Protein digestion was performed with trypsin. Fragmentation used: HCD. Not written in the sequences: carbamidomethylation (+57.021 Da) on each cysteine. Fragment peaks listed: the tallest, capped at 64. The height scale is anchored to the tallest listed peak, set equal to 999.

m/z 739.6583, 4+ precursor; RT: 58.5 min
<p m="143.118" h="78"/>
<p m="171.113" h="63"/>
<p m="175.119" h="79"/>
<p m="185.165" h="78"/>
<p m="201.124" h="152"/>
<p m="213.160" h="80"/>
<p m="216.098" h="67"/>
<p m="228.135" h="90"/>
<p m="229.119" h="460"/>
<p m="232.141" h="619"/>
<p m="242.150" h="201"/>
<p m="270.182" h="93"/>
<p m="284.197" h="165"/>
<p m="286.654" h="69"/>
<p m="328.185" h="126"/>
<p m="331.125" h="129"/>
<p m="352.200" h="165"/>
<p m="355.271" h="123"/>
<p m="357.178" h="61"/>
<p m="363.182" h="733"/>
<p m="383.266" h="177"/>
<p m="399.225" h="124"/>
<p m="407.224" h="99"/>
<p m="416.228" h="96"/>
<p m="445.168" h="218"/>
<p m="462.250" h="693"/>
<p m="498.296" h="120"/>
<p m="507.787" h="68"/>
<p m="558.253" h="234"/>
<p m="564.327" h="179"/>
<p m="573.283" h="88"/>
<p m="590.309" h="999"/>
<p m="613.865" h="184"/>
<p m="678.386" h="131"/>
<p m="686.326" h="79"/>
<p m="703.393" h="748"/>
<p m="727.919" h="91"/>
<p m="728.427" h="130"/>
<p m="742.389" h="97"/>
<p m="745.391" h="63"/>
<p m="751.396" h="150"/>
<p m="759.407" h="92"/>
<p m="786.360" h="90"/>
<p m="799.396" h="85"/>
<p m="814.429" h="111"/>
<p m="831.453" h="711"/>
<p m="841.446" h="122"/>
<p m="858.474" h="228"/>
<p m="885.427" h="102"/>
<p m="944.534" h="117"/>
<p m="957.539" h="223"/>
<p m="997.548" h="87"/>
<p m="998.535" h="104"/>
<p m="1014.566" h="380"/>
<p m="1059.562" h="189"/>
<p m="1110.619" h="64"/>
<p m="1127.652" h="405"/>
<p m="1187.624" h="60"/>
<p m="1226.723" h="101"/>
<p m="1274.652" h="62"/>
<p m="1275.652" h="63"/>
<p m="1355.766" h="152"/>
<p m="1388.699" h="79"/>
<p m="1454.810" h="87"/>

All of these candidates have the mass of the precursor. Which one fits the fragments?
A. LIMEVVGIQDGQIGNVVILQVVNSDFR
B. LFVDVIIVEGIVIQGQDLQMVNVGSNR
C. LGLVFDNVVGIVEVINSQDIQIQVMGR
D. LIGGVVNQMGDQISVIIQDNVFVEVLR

Result: C, LGLVFDNVVGIVEVINSQDIQIQVMGR. Matches (b and y ions) = 1 for A, 2 for B, 25 for C and 2 for D.

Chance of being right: 0.99
Ion assignments: 590.309 = y5 | 703.393 = y6 | 363.182 = y3 | 831.453 = y7 | 462.250 = y4 | 232.141 = y2 | 229.119 = int(VE) | 1127.652 = b11 | 1014.566 = b10 | 858.474 = b8 | 957.539 = b9 | 445.168 = int(NSQD) | 242.150 = int(IQ) | 1059.562 = y9 | 383.266 = b4 | 352.200 = y6^2 | 284.197 = b3 | 1355.766 = b13 | 201.124 = int(VE-28) | 751.396 = y13^2 | 331.125 = int(SQD) | 328.185 = int(VEV) | 399.225 = int(GIVE) | 355.271 = a4 | 841.446 = b8-17 | 944.534 = y8 | 814.429 = y7-17 | 1226.723 = b12 | 416.228 = y7^2 | 270.182 = int(GLV) | 759.407 = b7 | 228.135 = int(IN) | 573.283 = y5-17 | 213.160 = int(LV) | 175.119 = y1 | 1388.699 = y12 | 185.165 = int(LV-28) | 143.118 = a2 | 216.098 = int(SQ) | 1110.619 = b11-17 | 1275.652 = y11 iso1 | 171.113 = b2 | 1274.652 = y11 | 357.178 = int(QDI) | 1187.624 = y10